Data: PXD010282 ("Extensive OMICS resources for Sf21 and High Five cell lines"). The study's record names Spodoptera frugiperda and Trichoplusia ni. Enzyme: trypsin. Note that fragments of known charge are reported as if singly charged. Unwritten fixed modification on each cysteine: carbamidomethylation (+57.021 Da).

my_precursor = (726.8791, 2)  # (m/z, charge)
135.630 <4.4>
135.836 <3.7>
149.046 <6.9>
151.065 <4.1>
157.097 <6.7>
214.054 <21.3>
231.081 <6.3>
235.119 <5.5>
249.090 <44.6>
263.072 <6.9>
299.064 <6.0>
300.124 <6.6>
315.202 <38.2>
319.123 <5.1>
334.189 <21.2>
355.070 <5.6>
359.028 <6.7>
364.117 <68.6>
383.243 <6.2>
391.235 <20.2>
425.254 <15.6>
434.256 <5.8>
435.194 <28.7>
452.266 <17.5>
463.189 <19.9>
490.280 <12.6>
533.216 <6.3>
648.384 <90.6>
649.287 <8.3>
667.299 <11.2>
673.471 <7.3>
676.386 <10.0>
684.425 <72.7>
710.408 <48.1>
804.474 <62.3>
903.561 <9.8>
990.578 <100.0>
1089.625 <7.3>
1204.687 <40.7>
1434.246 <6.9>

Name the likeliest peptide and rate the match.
{"TM(ox)DVSVGVPVHPAK": "confident"}

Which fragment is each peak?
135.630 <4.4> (?)
135.836 <3.7> (?)
149.046 <6.9> (?)
151.065 <4.1> (?)
157.097 <6.7> (internal VG)
214.054 <21.3> (?)
231.081 <6.3> (b2-H2O)
235.119 <5.5> (internal HP)
249.090 <44.6> (b2)
263.072 <6.9> (internal M(ox)D)
299.064 <6.0> (?)
300.124 <6.6> (?)
315.202 <38.2> (y3)
319.123 <5.1> (?)
334.189 <21.2> (internal PVH)
355.070 <5.6> (?)
359.028 <6.7> (?)
364.117 <68.6> (b3)
383.243 <6.2> (?)
391.235 <20.2> (?)
425.254 <15.6> (?)
434.256 <5.8> (?)
435.194 <28.7> (a4)
452.266 <17.5> (y4)
463.189 <19.9> (b4)
490.280 <12.6> (?)
533.216 <6.3> (?)
648.384 <90.6> (y6)
649.287 <8.3> (b6)
667.299 <11.2> (?)
673.471 <7.3> (?)
676.386 <10.0> (?)
684.425 <72.7> (?)
710.408 <48.1> (?)
804.474 <62.3> (y8)
903.561 <9.8> (?)
990.578 <100.0> (y10)
1089.625 <7.3> (y11)
1204.687 <40.7> (y12)
1434.246 <6.9> (?)